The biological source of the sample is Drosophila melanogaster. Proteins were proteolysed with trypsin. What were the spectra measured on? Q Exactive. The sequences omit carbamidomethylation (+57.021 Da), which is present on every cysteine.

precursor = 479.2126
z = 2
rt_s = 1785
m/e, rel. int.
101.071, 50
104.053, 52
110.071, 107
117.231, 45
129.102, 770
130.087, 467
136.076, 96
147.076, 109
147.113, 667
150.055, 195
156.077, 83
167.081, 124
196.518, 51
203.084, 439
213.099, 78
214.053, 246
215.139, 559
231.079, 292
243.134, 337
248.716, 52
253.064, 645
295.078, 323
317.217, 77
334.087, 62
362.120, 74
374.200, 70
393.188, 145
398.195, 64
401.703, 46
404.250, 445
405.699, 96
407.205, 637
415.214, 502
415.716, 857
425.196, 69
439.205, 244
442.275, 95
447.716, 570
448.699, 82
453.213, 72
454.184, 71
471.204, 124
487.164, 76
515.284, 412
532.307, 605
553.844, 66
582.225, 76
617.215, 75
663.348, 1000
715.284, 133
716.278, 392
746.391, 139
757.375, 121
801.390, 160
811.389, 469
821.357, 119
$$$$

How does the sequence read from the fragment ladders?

The precursor is at m/z 479.2126, its charge is 2+, and its neutral mass is 956.411 Da.

y ions in order from the C-terminus, measured from water plus a proton (19.018):
y1 147.113: +128.095 = K
y3 317.217: +170.104 = perhaps A + V, or G + L/I (order unknown)
y4 404.250: +87.033 = S
y5 532.307: +128.057 = Q
y6 663.348: +131.041 = M
From the end of the y ladder to the whole peptide (MH+): 294.07 = maybe M(+15.99) + M(+15.99)

That gives <294.07>MQS<170.104>K; these steps do not settle the rest.

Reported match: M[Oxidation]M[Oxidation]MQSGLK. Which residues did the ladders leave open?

Gap 294.07 -> M[Oxidation]M[Oxidation] (294.071)
Gap 170.104 -> GL (170.106)
Calculated mass 956.413 Da; observed 956.411 Da.

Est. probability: 99%
Fragment assignments: 101.071 is imm(Q), 104.053 is imm(M), 129.102 is y1-H2O, 130.087 is y1-NH3, 147.113 is y1, 231.079 is b2-CH4SO, 295.078 is b2, 317.217 is y3, 362.120 is b3-CH4SO, 404.250 is y4, 405.699 is y7++, 515.284 is y5-NH3, 532.307 is y5, 663.348 is y6, 746.391 is y7-CH4SO